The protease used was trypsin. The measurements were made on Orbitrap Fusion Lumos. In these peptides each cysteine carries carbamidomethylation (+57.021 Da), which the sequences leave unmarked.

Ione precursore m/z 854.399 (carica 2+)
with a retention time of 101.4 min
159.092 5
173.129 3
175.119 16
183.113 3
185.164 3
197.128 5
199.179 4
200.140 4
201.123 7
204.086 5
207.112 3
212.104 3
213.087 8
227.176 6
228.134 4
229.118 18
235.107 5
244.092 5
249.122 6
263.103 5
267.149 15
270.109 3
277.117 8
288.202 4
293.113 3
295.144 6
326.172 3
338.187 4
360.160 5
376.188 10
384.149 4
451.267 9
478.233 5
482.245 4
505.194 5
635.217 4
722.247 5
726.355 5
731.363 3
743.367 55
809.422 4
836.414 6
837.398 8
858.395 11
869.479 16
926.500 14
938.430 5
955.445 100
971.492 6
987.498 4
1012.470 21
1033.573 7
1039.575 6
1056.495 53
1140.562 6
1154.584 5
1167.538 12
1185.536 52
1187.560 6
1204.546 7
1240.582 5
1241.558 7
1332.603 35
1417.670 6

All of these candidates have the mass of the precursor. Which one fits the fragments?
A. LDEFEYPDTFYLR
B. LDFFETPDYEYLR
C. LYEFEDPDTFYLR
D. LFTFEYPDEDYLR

Answer: B

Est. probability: 0.99
Interpreted peaks:
- 955.445: y(7)
- 743.367: y(5)
- 1056.495: y(8)
- 1185.536: y(9)
- 1332.603: y(10)
- 229.118: b(2)
- 175.119: y(1)
- 267.149: FF-CO internal
- 1167.538: y(9)-H2O
- 858.395: y(6)
- 376.188: b(3)
- 451.267: y(3)
- 213.087: PD internal
- 277.117: FE internal
- 201.123: a(2)
- 295.144: FF internal
- 249.122: FE-CO internal
- 726.355: y(5)-NH3
- 263.103: DF internal
- 938.430: y(7)-NH3
- 478.233: y(7)++
- 505.194: PDYE internal
- 235.107: DF-CO internal
- 288.202: y(2)
- 293.113: YE internal